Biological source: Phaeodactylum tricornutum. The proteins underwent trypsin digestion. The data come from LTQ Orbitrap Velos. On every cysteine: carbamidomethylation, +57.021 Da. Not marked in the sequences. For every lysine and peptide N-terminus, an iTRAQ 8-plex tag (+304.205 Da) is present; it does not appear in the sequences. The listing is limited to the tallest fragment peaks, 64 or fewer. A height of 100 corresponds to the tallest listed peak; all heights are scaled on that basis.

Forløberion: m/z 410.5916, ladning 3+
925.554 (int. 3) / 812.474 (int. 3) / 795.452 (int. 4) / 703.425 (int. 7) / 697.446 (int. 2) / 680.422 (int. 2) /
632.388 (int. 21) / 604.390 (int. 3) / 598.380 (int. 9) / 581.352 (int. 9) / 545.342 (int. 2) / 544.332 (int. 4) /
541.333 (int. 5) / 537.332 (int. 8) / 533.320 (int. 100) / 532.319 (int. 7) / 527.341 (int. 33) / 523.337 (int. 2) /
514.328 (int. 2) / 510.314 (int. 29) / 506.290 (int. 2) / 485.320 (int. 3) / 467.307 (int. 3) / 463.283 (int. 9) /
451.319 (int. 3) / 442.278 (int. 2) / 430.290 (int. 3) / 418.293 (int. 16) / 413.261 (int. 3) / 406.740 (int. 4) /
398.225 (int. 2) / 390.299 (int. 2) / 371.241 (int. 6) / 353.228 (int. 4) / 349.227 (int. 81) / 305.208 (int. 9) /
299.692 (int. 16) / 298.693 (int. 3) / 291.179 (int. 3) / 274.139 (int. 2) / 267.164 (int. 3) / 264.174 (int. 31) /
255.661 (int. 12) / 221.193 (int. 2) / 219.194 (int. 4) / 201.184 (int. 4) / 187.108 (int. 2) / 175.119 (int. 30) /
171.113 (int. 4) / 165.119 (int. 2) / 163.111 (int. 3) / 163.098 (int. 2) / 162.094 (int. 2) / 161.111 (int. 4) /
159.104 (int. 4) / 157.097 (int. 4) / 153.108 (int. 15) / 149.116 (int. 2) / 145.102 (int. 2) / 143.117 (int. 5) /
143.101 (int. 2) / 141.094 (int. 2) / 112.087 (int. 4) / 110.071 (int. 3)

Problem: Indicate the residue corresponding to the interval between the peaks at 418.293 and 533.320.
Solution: Peak-to-peak difference 115.027; matches asparagine (N) with deamidation, residue mass 115.027.

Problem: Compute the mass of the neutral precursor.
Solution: By the relation M = (m/z − 1.00728) × 3, M is 1228.753 Da.

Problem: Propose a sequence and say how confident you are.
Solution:
* LN(+0.98)VAPVRR: secure, 99%

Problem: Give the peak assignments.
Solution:
175.119  y1
430.290  y3
527.341  y4
264.174  y4 2+
598.380  y5
299.692  y5 2+
697.446  y6
349.227  y6 2+
812.474  y7
406.740  y7 2+
418.293  b1
533.320  b2
632.388  b3
703.425  b4
413.261  y3-NH3
510.314  y4-NH3
255.661  y4-NH3 2+
581.352  y5-NH3
291.179  y5-NH3 2+
680.422  y6-NH3
795.452  y7-NH3
398.225  y7-NH3 2+
390.299  a1
604.390  a3
143.117  internal-VA-CO
171.113  internal-VA
353.228  internal-PVR
112.087  immonium R-NH3